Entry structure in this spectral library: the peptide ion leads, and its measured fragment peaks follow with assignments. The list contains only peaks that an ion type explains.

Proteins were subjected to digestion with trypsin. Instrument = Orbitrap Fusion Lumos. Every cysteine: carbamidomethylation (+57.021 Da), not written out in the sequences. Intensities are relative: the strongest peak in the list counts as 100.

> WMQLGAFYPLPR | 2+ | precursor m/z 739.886
101.071	9	imm. Q
120.081	13	imm. F
159.091	21	imm. W
175.119	18	y1
290.131	23	a2
318.126	15	b2
446.186	16	b3
482.307	27	y4
645.372	20	y5
792.438	28	y6
863.467	19	y7
920.496	100	y8
1033.579	59	y9
1144.611	12	y10-NH3
1161.640	43	y10
1292.680	17	y11
Probability: 0.99

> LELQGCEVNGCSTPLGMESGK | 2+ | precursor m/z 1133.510
101.071	3	imm. Q
129.102	4	y1-H2O
133.043	3	imm. C(cam)
147.112	4	y1
186.087	2	internal-QG
186.124	2	y2-H2O
204.134	9	y2
215.139	14	a2
218.059	5	internal-GC
225.123	4	b2-H2O
242.149	10	internal-LQ
243.133	36	b2
268.164	5	internal-PLG
290.080	5	internal-CE
291.166	21	y3
299.170	4	internal-LQG
329.090	10	internal-GCE-H2O
332.103	2	internal-NGC
346.117	3	internal-QGC
347.102	7	internal-GCE
356.217	9	b3
389.151	2	internal-CEV
402.197	11	y4-H2O
420.208	17	y4
446.168	4	internal-GCEV
475.158	4	internal-QGCE
484.273	3	b4
528.247	11	internal-PLGME
541.300	2	b5
551.248	11	y5
590.253	3	y6-H2O
608.269	40	y6
615.276	5	internal-PLGMES
721.354	6	y7
800.396	10	y8-H2O
818.406	100	y8
901.439	2	y9-H2O
919.456	13	y9
1006.485	13	y10
1166.521	5	y11
1223.535	17	y12
1320.563	6	y13-NH3
1337.579	18	y13
1436.654	6	y14
1782.742	4	y17
Probability: 0.99

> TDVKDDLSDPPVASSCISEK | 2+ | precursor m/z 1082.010
129.102	28	y1-H2O
147.112	8	y1
217.082	8	b2
228.171	6	internal-VK
294.182	6	internal-PPV
316.150	4	b3
343.198	4	internal-DVK
359.156	5	internal-KDD
363.188	14	y3
365.218	5	internal-PPVA
472.239	5	internal-KDDL
541.259	4	b5-H2O
543.747	4	b10²⁺
559.272	7	b5
636.300	7	y5
656.286	4	b6-H2O
674.297	16	b6
723.330	7	y6
787.383	6	b7
810.363	12	y7
874.415	3	b8
881.404	18	y8
971.435	5	b9-H2O
989.436	21	b9
1077.526	9	y10
1156.565	9	y11-H2O
1174.577	100	y11
1289.600	3	y12
1376.642	6	y13
Probability: 0.99

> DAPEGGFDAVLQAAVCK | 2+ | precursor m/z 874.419
120.081	15	imm. F
129.102	11	y1-H2O
130.086	6	y1-NH3
133.043	10	imm. C(cam)
147.113	13	y1
159.076	14	a2
187.071	7	b2
199.107	51	internal-PE-CO
227.102	65	internal-PE
242.149	15	internal-LQ
260.105	8	internal-VC
284.125	50	b3
289.133	9	y2-H2O
290.116	6	y2-NH3
307.143	100	y2
313.186	7	internal-LQA
341.144	17	internal-PEGG
384.224	6	internal-LQAA
406.212	35	y3
460.220	22	y4-NH3
477.248	42	y4
548.287	50	y5
603.239	38	internal-PEGGFD
646.283	10	a7
656.268	6	b7-H2O
659.324	22	y6-NH3
674.276	21	b7
676.343	34	y6
789.429	71	y7
888.498	26	y8
1074.561	42	y10
1221.628	13	y11
1335.667	45	y13
1464.713	7	y14
1543.760	9	y15-H2O
1561.767	54	y15
Probability: 0.99

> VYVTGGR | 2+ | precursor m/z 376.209
112.086	4	imm. R-NH3
136.075	100	imm. Y
158.093	13	y1-NH3
173.128	8	internal-VT-CO
175.119	32	y1
201.122	7	internal-VT
215.112	7	y2-NH3
216.098	3	internal-TGG
235.144	70	a2
263.139	24	b2
272.137	13	y3-NH3
289.159	12	y3
373.181	12	y4-NH3
390.208	47	y4
471.265	4	y5-H2O
472.255	4	y5-NH3
489.277	98	y5
652.342	37	y6
Probability: 0.99

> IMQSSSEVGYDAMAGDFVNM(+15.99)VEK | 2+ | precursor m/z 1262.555
101.071	53	imm. Q
147.113	14	y1
217.136	81	a2
245.130	37	b2
258.146	26	y2-H2O
260.107	75	internal-MAG
276.154	26	y2
329.127	17	internal-MQS-H2O
347.138	31	internal-MQS
373.192	43	b3
375.133	21	internal-MAGD
375.225	28	y3
407.156	19	internal-GYDA
460.220	29	b4
522.262	33	y4
529.235	17	b5-H2O
572.304	58	y5-CH4SO
636.305	100	y5
671.373	36	y6-CH4SO
818.443	44	y7-CH4SO
882.432	29	y7
990.492	37	y9-CH4SO
1054.479	65	y9
1061.522	46	y10-CH4SO
1125.534	38	y10
1256.569	19	y11
1327.594	23	y12
Probability: 0.99